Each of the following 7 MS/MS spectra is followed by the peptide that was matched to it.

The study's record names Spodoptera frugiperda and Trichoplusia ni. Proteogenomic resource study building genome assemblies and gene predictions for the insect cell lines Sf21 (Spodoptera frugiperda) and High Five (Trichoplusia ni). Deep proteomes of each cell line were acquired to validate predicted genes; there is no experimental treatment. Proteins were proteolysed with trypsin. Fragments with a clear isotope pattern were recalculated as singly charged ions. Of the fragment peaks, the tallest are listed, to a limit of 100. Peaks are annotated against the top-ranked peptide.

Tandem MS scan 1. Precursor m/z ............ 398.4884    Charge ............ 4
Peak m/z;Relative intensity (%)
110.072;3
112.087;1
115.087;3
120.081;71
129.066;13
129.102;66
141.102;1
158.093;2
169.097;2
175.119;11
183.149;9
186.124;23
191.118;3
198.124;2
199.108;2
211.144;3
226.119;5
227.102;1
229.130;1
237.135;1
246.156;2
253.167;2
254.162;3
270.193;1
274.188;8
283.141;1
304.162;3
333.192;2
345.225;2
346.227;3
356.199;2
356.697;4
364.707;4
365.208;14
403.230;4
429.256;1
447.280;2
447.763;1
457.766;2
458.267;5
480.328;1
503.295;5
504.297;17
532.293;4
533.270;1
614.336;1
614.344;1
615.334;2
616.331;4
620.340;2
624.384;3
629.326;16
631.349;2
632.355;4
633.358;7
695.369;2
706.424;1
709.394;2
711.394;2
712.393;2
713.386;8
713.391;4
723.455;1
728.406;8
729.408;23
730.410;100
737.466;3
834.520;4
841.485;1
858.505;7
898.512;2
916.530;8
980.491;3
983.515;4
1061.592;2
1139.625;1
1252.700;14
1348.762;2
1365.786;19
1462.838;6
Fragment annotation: {"imm. R-NH3": 112.087, "y1-NH3+": 158.093, "y1+": 175.119, "y2+": 274.188, "y3+": 403.230, "y5+": 629.326, "b7+": 834.520, "y8+": 983.515, "y9+": 1139.625, "y10+": 1252.700, "y11-NH3+": 1348.762, "y11+": 1365.786, "y12+": 1462.838}
ID: KPLIRPEKPEEVR, 99%

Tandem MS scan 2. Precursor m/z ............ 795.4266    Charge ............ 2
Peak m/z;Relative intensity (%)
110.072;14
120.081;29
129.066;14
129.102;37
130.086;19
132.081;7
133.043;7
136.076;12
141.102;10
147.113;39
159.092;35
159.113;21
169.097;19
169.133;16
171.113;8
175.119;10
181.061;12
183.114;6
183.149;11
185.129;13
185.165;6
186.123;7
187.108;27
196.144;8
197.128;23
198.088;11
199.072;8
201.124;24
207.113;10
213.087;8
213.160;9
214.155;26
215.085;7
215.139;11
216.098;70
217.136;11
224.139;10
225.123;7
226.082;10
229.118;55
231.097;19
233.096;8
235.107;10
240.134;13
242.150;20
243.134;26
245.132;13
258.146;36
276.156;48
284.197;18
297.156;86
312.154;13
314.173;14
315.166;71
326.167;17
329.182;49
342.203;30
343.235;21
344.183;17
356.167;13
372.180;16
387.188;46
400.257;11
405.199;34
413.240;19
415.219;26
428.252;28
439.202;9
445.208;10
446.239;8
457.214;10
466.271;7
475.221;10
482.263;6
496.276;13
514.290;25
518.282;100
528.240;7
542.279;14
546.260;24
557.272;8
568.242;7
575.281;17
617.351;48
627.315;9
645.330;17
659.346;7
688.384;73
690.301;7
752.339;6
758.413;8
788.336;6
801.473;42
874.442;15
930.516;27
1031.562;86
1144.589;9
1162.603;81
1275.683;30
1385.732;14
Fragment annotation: {"y1-H2O+": 129.102, "y1-NH3+": 130.086, "y1+": 147.113, "a2+": 159.113, "b2-H2O+": 169.097, "int(AV)": 171.113, "int(IA)": 185.129, "int(VL-CO)": 185.165, "b2+": 187.108, "int(SQ-H2O)": 198.088, "int(TE-H2O)": 213.087, "int(VL)": 213.160, "int(QL-CO)": 214.155, "int(MT-H2O)": 215.085, "int(EI-CO)": 215.139, "int(SQ)": 216.098, "int(LM-CO)": 217.136, "int(EI-H2O)": 225.123, "int(TE)": 231.097, "int(MT)": 233.096, "int(QL)": 242.150, "int(EI)": 243.134, "int(LM)": 245.132, "y2-H2O+": 258.146, "y2+": 276.156, "int(IAV)": 284.197, "b3-H2O+": 297.156, "int(EIA)": 314.173, "b3+": 315.166, "int(SQL)": 329.182, "int(VLE)": 342.203, "int(TEI)": 344.183, "int(LEE)": 372.180, "y3-H2O+": 387.188, "a4+": 400.257, "y3+": 405.199, "int(EIAV)": 413.240, "int(TEIA)": 415.219, "b4+": 428.252, "int(LMTE)": 475.221, "y4+": 518.282, "y5+": 617.351, "y6+": 688.384, "y7+": 801.473, "y8+": 930.516, "y9+": 1031.562, "y10-H2O+": 1144.589, "y10+": 1162.603, "y11+": 1275.683, "y12-H2O+": 1385.732}
ID: VSQLMTEIAVLEEK, 99%

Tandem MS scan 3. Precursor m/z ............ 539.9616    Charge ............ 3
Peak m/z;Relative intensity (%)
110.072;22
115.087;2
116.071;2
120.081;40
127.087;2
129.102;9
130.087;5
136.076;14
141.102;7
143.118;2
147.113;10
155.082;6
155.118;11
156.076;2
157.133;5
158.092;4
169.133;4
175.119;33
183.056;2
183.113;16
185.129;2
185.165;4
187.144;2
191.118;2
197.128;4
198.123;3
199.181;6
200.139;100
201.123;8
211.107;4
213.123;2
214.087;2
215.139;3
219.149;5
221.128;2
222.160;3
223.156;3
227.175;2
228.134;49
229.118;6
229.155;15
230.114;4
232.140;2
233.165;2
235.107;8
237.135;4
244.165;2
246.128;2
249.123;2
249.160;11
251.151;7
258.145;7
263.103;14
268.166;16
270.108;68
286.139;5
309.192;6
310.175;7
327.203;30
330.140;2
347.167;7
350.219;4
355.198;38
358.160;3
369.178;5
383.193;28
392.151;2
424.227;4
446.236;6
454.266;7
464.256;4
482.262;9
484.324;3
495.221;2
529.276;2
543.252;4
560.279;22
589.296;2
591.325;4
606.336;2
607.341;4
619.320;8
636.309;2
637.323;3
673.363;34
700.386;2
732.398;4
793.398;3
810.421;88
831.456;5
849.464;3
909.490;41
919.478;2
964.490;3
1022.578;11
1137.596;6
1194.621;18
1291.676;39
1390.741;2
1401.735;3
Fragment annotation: {"imm. H": 110.072, "int(PG-CO)": 127.087, "int(PG)": 155.082, "y1-NH3+": 158.092, "int(VP-CO)": 169.133, "y1+": 175.119, "int(VP)": 197.128, "a2+": 200.139, "int(DI-CO)": 201.123, "b2-NH3+": 211.107, "int(HL-CO)": 223.156, "b2+": 228.134, "int(DI)": 229.118, "int(VH)": 237.135, "int(HL)": 251.151, "int(PGD)": 270.108, "int(GDI)": 286.139, "b3-H2O+": 309.192, "b3-NH3+": 310.175, "b3+": 327.203, "y3-NH3+": 330.140, "y3+": 347.167, "int(IVH)": 350.219, "int(VPGD)": 369.178, "int(PGDI)": 383.193, "y4+": 446.236, "y13+++": 464.256, "int(PGDIV)": 482.262, "y5-NH3+": 543.252, "y5+": 560.279, "y11-NH3++": 589.296, "int(PGDIVH)": 619.320, "y6+": 673.363, "y7-NH3+": 793.398, "y7+": 810.421, "y8+": 909.490, "y9+": 1022.578, "y10+": 1137.596, "y11+": 1194.621, "y12+": 1291.676, "y13+": 1390.741}
ID: NLVPGDIVHLNVGDR, 99%

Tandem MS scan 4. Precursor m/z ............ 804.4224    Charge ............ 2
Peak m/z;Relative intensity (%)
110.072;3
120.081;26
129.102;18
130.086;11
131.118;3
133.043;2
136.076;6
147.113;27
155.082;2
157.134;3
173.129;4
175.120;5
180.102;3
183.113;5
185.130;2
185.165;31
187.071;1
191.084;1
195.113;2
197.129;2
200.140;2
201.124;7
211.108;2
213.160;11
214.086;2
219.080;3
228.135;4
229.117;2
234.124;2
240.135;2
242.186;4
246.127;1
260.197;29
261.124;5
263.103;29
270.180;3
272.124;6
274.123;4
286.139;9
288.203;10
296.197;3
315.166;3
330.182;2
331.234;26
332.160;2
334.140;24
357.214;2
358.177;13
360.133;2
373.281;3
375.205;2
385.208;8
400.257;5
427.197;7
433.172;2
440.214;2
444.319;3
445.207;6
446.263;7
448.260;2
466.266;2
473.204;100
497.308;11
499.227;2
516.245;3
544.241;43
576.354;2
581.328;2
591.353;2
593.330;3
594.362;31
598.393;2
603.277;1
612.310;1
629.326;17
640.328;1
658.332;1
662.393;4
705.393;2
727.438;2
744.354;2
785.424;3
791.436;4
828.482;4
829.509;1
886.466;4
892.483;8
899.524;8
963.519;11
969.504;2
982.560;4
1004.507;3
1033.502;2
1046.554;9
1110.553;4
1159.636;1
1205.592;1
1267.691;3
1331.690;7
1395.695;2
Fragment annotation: {"y1-H2O+": 129.102, "y1-NH3+": 130.086, "y1+": 147.113, "a2+": 185.165, "b2+": 213.160, "a3+": 242.186, "y2+": 260.197, "b3+": 270.180, "int(VGD)": 272.124, "int(GDL)": 286.139, "a4+": 357.214, "y3+": 373.281, "b4+": 385.208, "y4+": 444.319, "b6-CH4SO+": 581.328, "y5+": 591.353, "y6-CH4SO+": 598.393, "y6+": 662.393, "y7-CH4SO+": 727.438, "y7+": 791.436, "y8-CH4SO+": 828.482, "y8+": 892.483, "y9-CH4SO+": 899.524, "y9+": 963.519, "y10-CH4SO+": 1046.554, "y10+": 1110.553, "y11-CH4SO+": 1159.636, "y13-CH4SO+": 1331.690, "y13+": 1395.695}
ID: LVGDLM[+15.9949]ATEAM[+15.9949]ALLK, 99%

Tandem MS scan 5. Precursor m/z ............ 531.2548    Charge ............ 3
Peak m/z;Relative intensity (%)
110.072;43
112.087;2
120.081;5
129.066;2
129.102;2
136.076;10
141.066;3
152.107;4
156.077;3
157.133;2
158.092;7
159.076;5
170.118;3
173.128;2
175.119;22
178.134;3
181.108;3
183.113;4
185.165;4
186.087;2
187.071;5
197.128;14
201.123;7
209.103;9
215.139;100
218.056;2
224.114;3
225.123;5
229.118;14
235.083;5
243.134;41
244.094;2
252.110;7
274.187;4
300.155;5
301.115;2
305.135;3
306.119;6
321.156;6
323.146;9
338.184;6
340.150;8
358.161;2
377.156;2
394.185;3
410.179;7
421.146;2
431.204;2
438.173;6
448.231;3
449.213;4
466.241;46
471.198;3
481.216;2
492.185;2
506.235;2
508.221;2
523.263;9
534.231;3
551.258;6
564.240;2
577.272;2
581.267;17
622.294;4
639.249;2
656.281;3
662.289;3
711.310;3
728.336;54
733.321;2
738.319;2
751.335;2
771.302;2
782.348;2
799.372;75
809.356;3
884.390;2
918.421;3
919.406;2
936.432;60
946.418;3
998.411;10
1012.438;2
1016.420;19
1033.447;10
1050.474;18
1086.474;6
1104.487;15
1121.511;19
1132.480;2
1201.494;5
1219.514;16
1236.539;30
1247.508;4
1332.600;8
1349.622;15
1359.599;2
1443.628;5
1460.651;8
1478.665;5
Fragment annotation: {"imm. H": 110.072, "imm. R-NH3": 112.087, "imm. F": 120.081, "imm. Y": 136.076, "y1-NH3+": 158.092, "int(DA-CO)": 159.076, "y1+": 175.119, "int(HA-CO)": 181.108, "int(AN)": 186.087, "int(DA)": 187.071, "int(ID-CO)": 201.123, "int(HA)": 209.103, "a2+": 215.139, "int(NH-CO)": 224.114, "b2-H2O+": 225.123, "int(ID)": 229.118, "b2+": 243.134, "int(DQ)": 244.094, "int(NH)": 252.110, "int(IDA)": 300.155, "int(DAN)": 301.115, "y2-NH3+": 321.156, "int(ANH)": 323.146, "y2+": 338.184, "int(EID-H2O)": 340.150, "int(EID)": 358.161, "int(ANHA)": 394.185, "int(DANH)": 438.173, "y3-H2O+": 448.231, "y3-NH3+": 449.213, "y3+": 466.241, "int(HAFD)": 471.198, "y4-NH3+": 564.240, "y4+": 581.267, "y5-NH3+": 711.310, "y5+": 728.336, "y6-NH3+": 782.348, "y6+": 799.372, "y7-H2O+": 918.421, "y7-NH3+": 919.406, "y7+": 936.432, "y8-NH3+": 1033.447, "y8+": 1050.474, "y9-NH3+": 1104.487, "y9+": 1121.511, "y10-NH3+": 1219.514, "y10+": 1236.539, "y11-NH3+": 1332.600, "y11+": 1349.622, "y12-H2O+": 1460.651, "y12+": 1478.665}
ID: LEIDANHAFDQYR, 99%

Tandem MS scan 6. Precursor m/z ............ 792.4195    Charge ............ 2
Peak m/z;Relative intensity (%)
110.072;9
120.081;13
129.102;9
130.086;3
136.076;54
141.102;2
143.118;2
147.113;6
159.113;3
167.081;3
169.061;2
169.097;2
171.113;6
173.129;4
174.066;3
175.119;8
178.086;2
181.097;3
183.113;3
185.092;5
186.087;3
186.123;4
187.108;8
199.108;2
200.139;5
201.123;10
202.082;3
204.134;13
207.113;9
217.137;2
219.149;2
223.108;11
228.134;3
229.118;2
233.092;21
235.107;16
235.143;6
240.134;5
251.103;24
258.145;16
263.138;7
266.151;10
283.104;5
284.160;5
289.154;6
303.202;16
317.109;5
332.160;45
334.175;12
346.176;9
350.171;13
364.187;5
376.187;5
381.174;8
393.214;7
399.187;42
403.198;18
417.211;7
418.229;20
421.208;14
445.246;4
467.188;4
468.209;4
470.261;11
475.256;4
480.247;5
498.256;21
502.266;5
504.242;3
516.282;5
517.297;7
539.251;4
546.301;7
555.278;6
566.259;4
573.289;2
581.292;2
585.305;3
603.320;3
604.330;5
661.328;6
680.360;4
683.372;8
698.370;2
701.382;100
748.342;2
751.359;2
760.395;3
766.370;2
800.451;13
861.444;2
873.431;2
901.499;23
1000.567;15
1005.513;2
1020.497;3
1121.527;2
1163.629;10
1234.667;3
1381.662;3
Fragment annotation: {"y1-H2O+": 129.102, "y1-NH3+": 130.086, "imm. Y": 136.076, "int(VA-CO)": 143.118, "y1+": 147.113, "int(PS-H2O)": 167.081, "int(VA)": 171.113, "int(VT-CO)": 173.129, "int(VT-H2O)": 183.113, "int(PS)": 185.092, "y2-H2O+": 186.123, "y2-NH3+": 187.108, "int(VT)": 201.123, "y2+": 204.134, "int(AY-CO)": 207.113, "a2+": 223.108, "b2-H2O+": 233.092, "int(AY)": 235.107, "int(YV-CO)": 235.143, "int(SVA-H2O)": 240.134, "b2+": 251.103, "int(SVA)": 258.145, "int(YV)": 263.138, "int(VPS-H2O)": 266.151, "int(VPS)": 284.160, "y3+": 303.202, "b3-H2O+": 332.160, "int(VAY)": 334.175, "int(YVT-H2O)": 346.176, "b3+": 350.171, "int(YVT)": 364.187, "a4+": 393.214, "int(PSVD)": 399.187, "b4-H2O+": 403.198, "y4+": 418.229, "b4+": 421.208, "int(PSVDV)": 498.256, "y5+": 517.297, "int(PSVDVG)": 555.278, "b5-H2O+": 566.259, "y6+": 604.330, "y7-H2O+": 683.372, "y7+": 701.382, "b7-H2O+": 766.370, "y8+": 800.451, "y9+": 901.499, "y10+": 1000.567, "y11+": 1163.629, "y12+": 1234.667}
ID: YSVAYVTVPSVDVGK, 99%

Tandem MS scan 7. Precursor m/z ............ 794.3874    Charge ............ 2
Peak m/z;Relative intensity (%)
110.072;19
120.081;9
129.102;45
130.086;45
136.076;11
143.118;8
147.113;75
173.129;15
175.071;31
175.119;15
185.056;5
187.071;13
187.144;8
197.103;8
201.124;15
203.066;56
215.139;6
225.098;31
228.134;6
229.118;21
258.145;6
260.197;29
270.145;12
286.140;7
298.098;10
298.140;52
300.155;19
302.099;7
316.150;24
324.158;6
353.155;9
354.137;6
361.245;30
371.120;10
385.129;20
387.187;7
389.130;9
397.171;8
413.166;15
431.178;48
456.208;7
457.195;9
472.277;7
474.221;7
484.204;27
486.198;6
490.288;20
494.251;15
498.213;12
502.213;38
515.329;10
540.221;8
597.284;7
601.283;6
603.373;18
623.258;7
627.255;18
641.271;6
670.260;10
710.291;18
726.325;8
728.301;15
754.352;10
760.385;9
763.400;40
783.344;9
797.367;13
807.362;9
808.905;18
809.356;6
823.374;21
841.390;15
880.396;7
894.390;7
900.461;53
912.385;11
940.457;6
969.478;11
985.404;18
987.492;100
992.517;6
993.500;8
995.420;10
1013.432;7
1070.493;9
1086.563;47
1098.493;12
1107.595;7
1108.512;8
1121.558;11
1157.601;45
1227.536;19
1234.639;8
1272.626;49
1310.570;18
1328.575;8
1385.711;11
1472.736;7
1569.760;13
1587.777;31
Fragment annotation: {"imm. H": 110.072, "y1-H2O+": 129.102, "y1-NH3+": 130.086, "y1+": 147.113, "int(SL-CO)": 173.129, "a2+": 175.071, "b2-H2O+": 185.056, "int(DA)": 187.071, "int(TL-CO)": 187.144, "int(SH-CO)": 197.103, "int(SL)": 201.124, "b2+": 203.066, "int(TL)": 215.139, "int(SH)": 225.098, "int(LD)": 229.118, "int(AVS)": 258.145, "y2+": 260.197, "int(DAV)": 286.140, "int(HC[+57.0215])": 298.098, "b3-H2O+": 298.140, "int(LDA)": 300.155, "b3+": 316.150, "y3+": 361.245, "int(SHC[+57.0215])": 385.129, "int(SLDA)": 387.187, "b4-H2O+": 413.166, "b4+": 431.178, "y4-H2O+": 472.277, "a5+": 474.221, "b5-H2O+": 484.204, "y4+": 490.288, "y8++": 494.251, "int(SHC[+57.0215]I)": 498.213, "b5+": 502.213, "int(HC[+57.0215]IE)": 540.221, "b6+": 601.283, "y5+": 603.373, "y6+": 763.400, "b8-H2O+": 807.362, "y7+": 900.461, "y8-H2O+": 969.478, "b9+": 985.404, "y8+": 987.492, "a10+": 1070.493, "y9+": 1086.563, "b10+": 1098.493, "y10+": 1157.601, "b11+": 1227.536, "y11+": 1272.626, "b12-H2O+": 1310.570, "b12+": 1328.575, "y12+": 1385.711, "y13+": 1472.736, "prec+": 1587.777}
ID: DSLDAVSHC[+57.0215]IETLK, 99%